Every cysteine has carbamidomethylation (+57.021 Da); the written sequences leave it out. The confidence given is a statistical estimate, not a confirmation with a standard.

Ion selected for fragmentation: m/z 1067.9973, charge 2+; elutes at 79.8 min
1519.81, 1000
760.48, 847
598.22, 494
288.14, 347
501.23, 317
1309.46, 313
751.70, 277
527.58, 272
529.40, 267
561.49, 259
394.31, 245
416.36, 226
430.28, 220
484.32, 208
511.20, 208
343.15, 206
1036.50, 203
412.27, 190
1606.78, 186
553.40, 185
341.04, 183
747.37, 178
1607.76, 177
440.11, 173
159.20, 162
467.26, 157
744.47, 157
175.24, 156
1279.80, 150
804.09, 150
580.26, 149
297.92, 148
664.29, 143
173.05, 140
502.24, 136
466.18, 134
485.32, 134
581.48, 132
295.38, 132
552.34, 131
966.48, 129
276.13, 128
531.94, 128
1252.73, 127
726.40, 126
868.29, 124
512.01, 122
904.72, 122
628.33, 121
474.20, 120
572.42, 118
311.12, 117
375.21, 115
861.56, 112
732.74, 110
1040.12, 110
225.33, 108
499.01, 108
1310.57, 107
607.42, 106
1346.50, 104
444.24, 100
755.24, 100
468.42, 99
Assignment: VAATWSPLGTDCEWGEVTR
Estimated confidence: almost certain
Cleavages seen: 11 of 18; From protein: Probable malate:quinone oxidoreductase (mqo, A0A2N9AV24); Protein positions: 216-234; Order not fixed by the main ion series: V1-T4, P7-L8, T10-D11, C12-E13, G15-E16
Marked peaks:
1519.81, 1000 <y13>
760.48, 847 <y13^2>
598.22, 494 <b6-H2O>
288.14, 347 <?>
501.23, 317 <a5>
1309.46, 313 <y11>
751.70, 277 <?>
527.58, 272 <?>
529.40, 267 <b5>
561.49, 259 <y5>
394.31, 245 <?>
416.36, 226 <?>
430.28, 220 <?>
484.32, 208 <?>
511.20, 208 <b5-H2O>
343.15, 206 <b4>
1036.50, 203 <y8>
412.27, 190 <?>
1606.78, 186 <y14>
553.40, 185 <?>
341.04, 183 <?>
747.37, 178 <y6>
1607.76, 177 <y14 M+1>
440.11, 173 <?>
159.20, 162 <imm(W)>
467.26, 157 <?>
744.47, 157 <?>
175.24, 156 <y1>
1279.80, 150 <?>
804.09, 150 <y14^2>
580.26, 149 <?>
297.92, 148 <?>
664.29, 143 <?>
173.05, 140 <?>
502.24, 136 <?>
466.18, 134 <?>
485.32, 134 <?>
581.48, 132 <?>
295.38, 132 <?>
552.34, 131 <?>
966.48, 129 <b10-H2O>
276.13, 128 <y2>
531.94, 128 <?>
1252.73, 127 <y10>
726.40, 126 <?>
868.29, 124 <?>
512.01, 122 <?>
904.72, 122 <?>
628.33, 121 <?>
474.20, 120 <?>
572.42, 118 <?>
311.12, 117 <?>
375.21, 115 <y3>
861.56, 112 <?>
732.74, 110 <?>
1040.12, 110 <?>
225.33, 108 <?>
499.01, 108 <?>
1310.57, 107 <y11 M+1>
607.42, 106 <?>
1346.50, 104 <?>
444.24, 100 <?>
755.24, 100 <?>
468.42, 99 <?>

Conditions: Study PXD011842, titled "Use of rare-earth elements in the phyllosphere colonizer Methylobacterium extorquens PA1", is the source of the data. Taxon: Methylorubrum extorquens PA1. Experimental condition: strain: PA1; material: bacterial cells. The protease used was trypsin. The instrument in this experiment was Orbitrap Fusion; ions were fragmented by HCD. Fragment tolerance: 0.5 m/z.